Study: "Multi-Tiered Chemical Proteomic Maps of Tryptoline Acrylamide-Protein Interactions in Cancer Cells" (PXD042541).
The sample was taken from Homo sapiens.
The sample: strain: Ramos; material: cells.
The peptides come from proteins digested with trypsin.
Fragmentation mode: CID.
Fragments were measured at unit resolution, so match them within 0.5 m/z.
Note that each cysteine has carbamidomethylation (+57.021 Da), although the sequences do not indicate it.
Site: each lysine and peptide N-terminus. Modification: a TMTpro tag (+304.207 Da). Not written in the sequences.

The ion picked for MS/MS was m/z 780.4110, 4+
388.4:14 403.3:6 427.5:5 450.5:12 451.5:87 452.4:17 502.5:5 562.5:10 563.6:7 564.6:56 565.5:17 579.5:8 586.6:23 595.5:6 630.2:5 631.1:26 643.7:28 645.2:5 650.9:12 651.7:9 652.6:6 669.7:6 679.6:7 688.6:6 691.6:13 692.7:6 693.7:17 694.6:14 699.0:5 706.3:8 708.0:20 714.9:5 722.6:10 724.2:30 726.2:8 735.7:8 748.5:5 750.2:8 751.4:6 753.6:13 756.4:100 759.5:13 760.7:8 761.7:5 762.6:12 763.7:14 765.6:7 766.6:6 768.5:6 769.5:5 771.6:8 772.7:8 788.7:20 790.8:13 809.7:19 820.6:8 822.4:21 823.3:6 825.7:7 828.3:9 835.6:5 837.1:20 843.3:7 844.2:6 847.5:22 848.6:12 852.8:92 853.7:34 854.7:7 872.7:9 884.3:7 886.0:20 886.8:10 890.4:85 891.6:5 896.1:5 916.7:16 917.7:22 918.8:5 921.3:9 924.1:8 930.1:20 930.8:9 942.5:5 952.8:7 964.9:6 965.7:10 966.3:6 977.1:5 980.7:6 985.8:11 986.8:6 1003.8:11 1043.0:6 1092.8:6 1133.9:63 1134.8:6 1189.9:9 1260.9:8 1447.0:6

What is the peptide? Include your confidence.
* FISTYSWADAEEEKCELK, probability 99%

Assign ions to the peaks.
* 451.5 = y1
* 1133.9 = b14²⁺
* 564.6 = y2
* 724.2 = b10²⁺
* 643.7 = y5²⁺
* 917.7 = b13²⁺
* 930.1 = y10²⁺
* 788.7 = b11²⁺
* 837.1 = y8²⁺
* 708.0 = y6²⁺
* 693.7 = y3
* 916.7 = b5
* 753.6 = b4
* 1003.8 = b6
* 965.7 = y11²⁺
* 872.7 = y9²⁺
* 921.3 = y10-H2O²⁺
* 1189.9 = b7
* 1260.9 = b8
* 1447.0 = b10
* 688.6 = b9²⁺
* 835.6 = y4-H2O

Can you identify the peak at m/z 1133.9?
Peak at m/z 1133.9, assigned b14²⁺: the first 14 residues (FISTYSWADAEEEK), charge 2+.

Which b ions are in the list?
b4, b5, b6, b7, b8, b9, b10, b11, b13 and b14.

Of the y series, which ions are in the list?
y1, y2, y3, y5, y6, y8, y9, y10 and y11.